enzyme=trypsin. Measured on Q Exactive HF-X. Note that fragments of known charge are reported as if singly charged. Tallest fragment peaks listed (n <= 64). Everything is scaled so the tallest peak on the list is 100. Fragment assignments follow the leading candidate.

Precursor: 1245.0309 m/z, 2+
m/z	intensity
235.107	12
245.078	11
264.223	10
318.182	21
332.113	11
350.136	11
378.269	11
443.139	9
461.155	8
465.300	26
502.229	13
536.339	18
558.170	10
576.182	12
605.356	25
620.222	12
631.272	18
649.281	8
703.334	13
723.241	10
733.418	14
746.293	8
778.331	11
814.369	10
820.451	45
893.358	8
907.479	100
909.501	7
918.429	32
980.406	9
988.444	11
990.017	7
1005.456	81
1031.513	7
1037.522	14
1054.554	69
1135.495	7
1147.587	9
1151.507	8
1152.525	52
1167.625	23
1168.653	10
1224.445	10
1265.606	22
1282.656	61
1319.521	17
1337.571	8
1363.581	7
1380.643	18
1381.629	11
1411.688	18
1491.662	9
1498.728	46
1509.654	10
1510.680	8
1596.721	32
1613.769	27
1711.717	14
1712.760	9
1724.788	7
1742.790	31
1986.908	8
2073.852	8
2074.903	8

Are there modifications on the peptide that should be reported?
Yes. Modification(s): phosphorylation on S17 and a SILAC label on K22.

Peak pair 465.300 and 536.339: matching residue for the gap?
The gap is 71.039, which matches alanine (A), residue mass 71.037.

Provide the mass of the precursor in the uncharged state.
Multiplying (m/z − 1.00728) by 2 gives a neutral mass of 2488.047 Da.

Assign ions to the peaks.
* 264.223 = y2
* 378.269 = y3
* 465.300 = y4
* 536.339 = y5
* 703.334 = y6
* 918.429 = y8
* 1005.456 = y9
* 1152.525 = y10
* 1265.606 = y11
* 1380.643 = y12
* 1509.654 = y13
* 1596.721 = y14
* 1711.717 = y15
* 318.182 = b3
* 649.281 = b6
* 778.331 = b7
* 893.358 = b8
* 1224.445 = b11
* 605.356 = y6-H3PO4
* 733.418 = y7-H3PO4
* 814.369 = y7-NH3
* 820.451 = y8-H3PO4
* 907.479 = y9-H3PO4
* 988.444 = y9-NH3
* 1054.554 = y10-H3PO4
* 1135.495 = y10-NH3
* 1167.625 = y11-H3PO4
* 1282.656 = y12-H3PO4
* 1363.581 = y12-NH3
* 1411.688 = y13-H3PO4
* 1491.662 = y13-H2O
* 1498.728 = y14-H3PO4
* 1613.769 = y15-H3PO4
* 1742.790 = y16-H3PO4
* 1986.908 = y18-H3PO4
* 502.229 = b5-H2O
* 631.272 = b6-H2O
* 1319.521 = b12-H2O
* 235.107 = int FS
* 245.078 = int DE
* 350.136 = int FSD
* 461.155 = int SDEE

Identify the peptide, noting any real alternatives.
GLFSDEEDSEDLFSSQS[Phospho]ASNLK[Label:2H(4)]
Assignment confidence: very strong
Not ruled out: n/a

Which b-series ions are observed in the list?
b3, b6, b7, b8 and b11.

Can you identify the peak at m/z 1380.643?
That's y12 at m/z 1380.643, in other words the last 12 residues (DLFSSQSASNLK), charge 1+.